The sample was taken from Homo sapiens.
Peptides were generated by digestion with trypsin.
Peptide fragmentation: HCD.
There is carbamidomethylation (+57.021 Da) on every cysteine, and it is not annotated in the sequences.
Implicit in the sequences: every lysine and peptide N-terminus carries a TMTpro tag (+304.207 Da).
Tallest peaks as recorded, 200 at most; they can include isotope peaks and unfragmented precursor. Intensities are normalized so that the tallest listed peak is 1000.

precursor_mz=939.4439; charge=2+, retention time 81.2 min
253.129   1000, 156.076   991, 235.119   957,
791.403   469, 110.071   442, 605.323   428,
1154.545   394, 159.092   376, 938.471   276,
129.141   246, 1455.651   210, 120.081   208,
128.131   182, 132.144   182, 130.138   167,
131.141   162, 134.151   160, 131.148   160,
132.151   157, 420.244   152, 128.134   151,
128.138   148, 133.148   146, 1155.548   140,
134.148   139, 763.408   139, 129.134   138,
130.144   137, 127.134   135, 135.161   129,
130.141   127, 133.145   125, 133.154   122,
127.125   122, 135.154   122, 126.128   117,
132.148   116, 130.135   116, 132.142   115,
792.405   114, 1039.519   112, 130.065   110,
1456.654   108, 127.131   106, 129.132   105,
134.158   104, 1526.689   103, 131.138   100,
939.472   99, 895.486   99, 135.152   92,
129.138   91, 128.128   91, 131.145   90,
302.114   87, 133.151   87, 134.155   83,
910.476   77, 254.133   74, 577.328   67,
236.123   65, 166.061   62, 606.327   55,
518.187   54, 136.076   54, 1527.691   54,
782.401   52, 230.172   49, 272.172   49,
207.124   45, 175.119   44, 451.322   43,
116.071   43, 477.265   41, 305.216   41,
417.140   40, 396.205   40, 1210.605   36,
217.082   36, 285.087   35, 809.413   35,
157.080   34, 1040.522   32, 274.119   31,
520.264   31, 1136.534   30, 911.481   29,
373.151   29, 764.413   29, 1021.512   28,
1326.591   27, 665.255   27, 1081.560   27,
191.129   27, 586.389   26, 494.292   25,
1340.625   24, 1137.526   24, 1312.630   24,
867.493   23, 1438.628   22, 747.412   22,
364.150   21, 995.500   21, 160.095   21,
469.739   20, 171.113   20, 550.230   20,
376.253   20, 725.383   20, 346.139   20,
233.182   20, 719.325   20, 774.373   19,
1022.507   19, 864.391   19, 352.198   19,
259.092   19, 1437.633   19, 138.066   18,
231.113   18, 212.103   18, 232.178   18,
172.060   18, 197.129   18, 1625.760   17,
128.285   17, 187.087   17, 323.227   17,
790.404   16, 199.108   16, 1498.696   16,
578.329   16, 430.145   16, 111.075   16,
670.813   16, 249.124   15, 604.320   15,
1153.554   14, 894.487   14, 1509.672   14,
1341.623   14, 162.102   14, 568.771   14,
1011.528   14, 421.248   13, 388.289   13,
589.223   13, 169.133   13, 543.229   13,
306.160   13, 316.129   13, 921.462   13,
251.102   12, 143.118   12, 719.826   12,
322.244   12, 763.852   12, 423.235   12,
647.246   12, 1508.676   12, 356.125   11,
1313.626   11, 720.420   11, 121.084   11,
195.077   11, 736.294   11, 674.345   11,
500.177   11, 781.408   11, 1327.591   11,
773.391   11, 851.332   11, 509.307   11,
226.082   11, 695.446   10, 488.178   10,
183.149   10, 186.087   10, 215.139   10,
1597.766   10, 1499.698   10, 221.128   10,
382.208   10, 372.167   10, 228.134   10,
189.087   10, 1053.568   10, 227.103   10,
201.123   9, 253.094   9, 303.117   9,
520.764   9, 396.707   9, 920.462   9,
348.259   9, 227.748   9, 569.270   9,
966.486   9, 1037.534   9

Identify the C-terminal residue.
H, histidine.

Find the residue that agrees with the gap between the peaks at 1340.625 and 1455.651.
The observed gap, 115.026, agrees with the residue mass of aspartate (D), 115.027.

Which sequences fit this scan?
DGQWFTDWDAVPH (near certain, 99%)

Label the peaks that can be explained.
156.076 = y1; 253.129 = y2; 352.198 = y3; 423.235 = y4; 420.244 = b1; 477.265 = b2; 605.323 = b3; 791.403 = b4; 1039.519 = b6; 1154.545 = b7; 1340.625 = b8; 1455.651 = b9; 1526.689 = b10; 1625.760 = b11; 138.066 = y1-H2O; 235.119 = y2-H2O; 773.391 = b4-H2O; 774.373 = b4-NH3; 920.462 = b5-H2O; 1021.512 = b6-H2O; 1136.534 = b7-H2O; 1437.633 = b9-H2O; 1438.628 = b9-NH3; 1508.676 = b10-H2O; 1509.672 = b10-NH3; 577.328 = a3; 763.408 = a4; 1011.528 = a6; 1312.630 = a8; 1498.696 = a10; 1597.766 = a11; 143.118 = AV-CO internal; 169.133 = VP-CO internal; 171.113 = AV internal; 186.087 = GQ internal; 189.087 = TD-CO internal; 197.129 = VP internal; 217.082 = TD internal; 221.128 = FT-CO internal; 231.113 = FT-H2O internal; 249.124 = FT internal; 274.119 = DW-CO internal; 302.114 = DW internal; 346.139 = FTD-H2O internal; 364.150 = FTD internal; 372.167 = GQW internal; 373.151 = WDA internal; 417.140 = DWD internal; 488.178 = DWDA internal; 518.187 = TDWD internal; 550.230 = WFTD internal; 110.071 = imm(H); 120.081 = imm(F); 159.092 = imm(W); 305.216 = tag ion; 126.128 = reporter; 127.125 = reporter; 127.131 = reporter; 127.134 = reporter; 128.128 = reporter; 128.131 = reporter; 128.134 = reporter; 128.138 = reporter; 129.132 = reporter; 129.134 = reporter; 129.138 = reporter; 129.141 = reporter; 130.135 = reporter; 130.138 = reporter; 130.141 = reporter; 130.144 = reporter; 131.138 = reporter; 131.141 = reporter; 131.145 = reporter; 131.148 = reporter; 132.142 = reporter; 132.144 = reporter; 132.148 = reporter; 132.151 = reporter; 133.145 = reporter; 133.148 = reporter; 133.151 = reporter; 133.154 = reporter; 134.148 = reporter; 134.151 = reporter; 134.155 = reporter; 134.158 = reporter; 135.152 = reporter; 135.154 = reporter; 135.161 = reporter; 111.075 = imm(H) M+1; 121.084 = imm(F) M+1; 157.080 = y1 M+1; 160.095 = imm(W) M+1; 236.123 = y2-H2O M+1; 254.133 = y2 M+1; 303.117 = DW internal M+1; 421.248 = b1 M+1; 578.329 = a3 M+1; 606.327 = b3 M+1; 764.413 = a4 M+1; 792.405 = b4 M+1; 1022.507 = b6-H2O M+1; 1040.522 = b6 M+1; 1155.548 = b7 M+1; 1313.626 = a8 M+1; 1341.623 = b8 M+1; 1456.654 = b9 M+1; 1499.698 = a10 M+1; 1527.691 = b10 M+1

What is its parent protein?
RNA cytosine C(5)-methyltransferase NSUN2 (NSUN2, Q08J23), residues 370 to 382.

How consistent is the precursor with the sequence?
m/z (calc) = 939.4425; error = +1.5 ppm.

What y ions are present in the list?
y1, y2, y3 and y4.

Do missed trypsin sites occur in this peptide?
No.